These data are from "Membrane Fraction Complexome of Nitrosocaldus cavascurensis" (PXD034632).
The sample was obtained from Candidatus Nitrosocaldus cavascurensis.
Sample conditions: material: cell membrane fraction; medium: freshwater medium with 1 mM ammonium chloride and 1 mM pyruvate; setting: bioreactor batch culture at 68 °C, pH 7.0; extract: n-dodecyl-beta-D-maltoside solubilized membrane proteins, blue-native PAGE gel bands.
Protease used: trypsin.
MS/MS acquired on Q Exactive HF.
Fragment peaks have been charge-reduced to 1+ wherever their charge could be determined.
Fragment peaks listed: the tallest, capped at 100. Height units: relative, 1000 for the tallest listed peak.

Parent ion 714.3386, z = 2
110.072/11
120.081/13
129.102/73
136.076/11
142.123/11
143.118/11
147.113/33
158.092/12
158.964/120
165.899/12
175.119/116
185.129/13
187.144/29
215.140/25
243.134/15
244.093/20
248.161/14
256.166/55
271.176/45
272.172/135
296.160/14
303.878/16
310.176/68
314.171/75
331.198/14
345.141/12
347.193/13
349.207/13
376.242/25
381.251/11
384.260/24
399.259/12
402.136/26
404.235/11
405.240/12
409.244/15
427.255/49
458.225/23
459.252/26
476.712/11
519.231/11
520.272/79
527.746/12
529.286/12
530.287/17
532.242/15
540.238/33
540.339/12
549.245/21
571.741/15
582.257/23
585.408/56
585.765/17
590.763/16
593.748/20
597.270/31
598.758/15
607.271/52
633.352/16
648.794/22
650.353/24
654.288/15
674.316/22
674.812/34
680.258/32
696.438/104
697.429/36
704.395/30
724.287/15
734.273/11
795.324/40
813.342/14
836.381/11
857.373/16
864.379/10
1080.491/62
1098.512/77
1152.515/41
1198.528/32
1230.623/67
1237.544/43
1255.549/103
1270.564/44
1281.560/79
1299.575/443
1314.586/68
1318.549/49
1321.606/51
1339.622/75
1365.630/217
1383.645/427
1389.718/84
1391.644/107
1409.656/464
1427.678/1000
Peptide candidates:
1. ITDQIDAIGNTTK with a calcium ion in place of two protons (+37.947 Da) (unlocalised) - 40%
Assignments: 129.102 y1-H2O; 147.113 y1; 187.144 a2; 215.140 b2; 248.161 y2; 331.198 y3-H2O; 349.207 y3; 458.225 b4; 520.272 y5; 598.758 y11-NH3^2+; 607.271 y11^2+; 633.352 y6; 648.794 y12-H2O^2+; 704.395 y7; 724.287 b6; 795.324 b7; 857.373 y8; 1080.491 y10-H2O; 1098.512 y10; 1281.560 b12; 1314.586 y12; 1427.678 precursor